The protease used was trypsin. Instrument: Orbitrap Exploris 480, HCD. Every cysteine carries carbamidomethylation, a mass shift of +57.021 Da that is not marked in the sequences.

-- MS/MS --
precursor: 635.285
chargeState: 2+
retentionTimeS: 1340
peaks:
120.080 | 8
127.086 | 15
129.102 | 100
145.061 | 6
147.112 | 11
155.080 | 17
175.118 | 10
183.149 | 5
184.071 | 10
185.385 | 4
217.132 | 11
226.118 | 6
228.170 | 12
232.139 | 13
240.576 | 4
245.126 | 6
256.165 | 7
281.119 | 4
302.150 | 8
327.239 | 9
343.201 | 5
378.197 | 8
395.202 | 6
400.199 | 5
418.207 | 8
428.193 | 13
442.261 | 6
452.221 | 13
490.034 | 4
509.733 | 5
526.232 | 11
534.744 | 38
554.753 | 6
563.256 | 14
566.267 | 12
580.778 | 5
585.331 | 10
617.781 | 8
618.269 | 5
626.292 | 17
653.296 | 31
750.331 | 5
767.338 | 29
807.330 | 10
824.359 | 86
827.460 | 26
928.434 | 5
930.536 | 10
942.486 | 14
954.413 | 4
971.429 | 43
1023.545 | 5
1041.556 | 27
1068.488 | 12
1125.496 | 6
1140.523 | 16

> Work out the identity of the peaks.
120.080 -> imm(F), 127.086 -> internal GP-CO, 145.061 -> b2, 155.080 -> internal GP, 175.118 -> y1, 184.071 -> b3-H2O, 217.132 -> internal PF-CO, 232.139 -> y2, 245.126 -> internal PF, 281.119 -> b4-H2O, 302.150 -> internal GPF, 395.202 -> y3, 428.193 -> b5-H2O, 452.221 -> y4, 526.232 -> y10-NH3^2, 534.744 -> y10^2, 563.256 -> y11^2, 566.267 -> y5, 653.296 -> y6, 767.338 -> y7, 807.330 -> y8-NH3, 824.359 -> y8, 971.429 -> y9, 1068.488 -> y10, 1125.496 -> y11

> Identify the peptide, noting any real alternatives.
GSGPFGNSNGYGR
Match confidence: firm, 99%